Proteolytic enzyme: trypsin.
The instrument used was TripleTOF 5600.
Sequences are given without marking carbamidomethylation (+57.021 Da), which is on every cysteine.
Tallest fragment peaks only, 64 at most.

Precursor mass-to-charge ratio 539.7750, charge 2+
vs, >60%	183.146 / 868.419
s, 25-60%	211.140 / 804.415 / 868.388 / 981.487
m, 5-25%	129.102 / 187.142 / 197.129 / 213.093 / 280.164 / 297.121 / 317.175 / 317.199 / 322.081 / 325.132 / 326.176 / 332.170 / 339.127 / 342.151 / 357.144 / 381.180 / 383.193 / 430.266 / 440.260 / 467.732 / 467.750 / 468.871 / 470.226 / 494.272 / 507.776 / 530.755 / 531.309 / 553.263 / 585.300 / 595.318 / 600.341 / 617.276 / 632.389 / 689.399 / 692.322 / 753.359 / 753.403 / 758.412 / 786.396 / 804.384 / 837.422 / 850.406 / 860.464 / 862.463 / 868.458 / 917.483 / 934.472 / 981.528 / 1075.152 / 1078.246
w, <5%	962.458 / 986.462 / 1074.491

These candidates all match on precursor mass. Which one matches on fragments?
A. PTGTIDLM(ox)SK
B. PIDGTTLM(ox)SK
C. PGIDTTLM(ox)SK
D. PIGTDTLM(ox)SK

Answer: B
Matching b and y ions: 4 for A, 10 for B, 6 for C and 7 for D.

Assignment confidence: almost certain
Assignments:
129.10	y1-H2O
183.15	a2
211.14	b2
326.18	b3
381.18	y3
383.19	b4
430.27	y4-CH4SO
494.27	y4
507.78	prec-CH4SO 2+
530.76	prec-H2O 2+
585.30	b6
595.32	y5
689.40	y7-CH4SO
753.40	y7
804.42	y8-CH4SO
850.41	y8-H2O
868.42	y8
868.46	b9-CH4SO
981.49	y9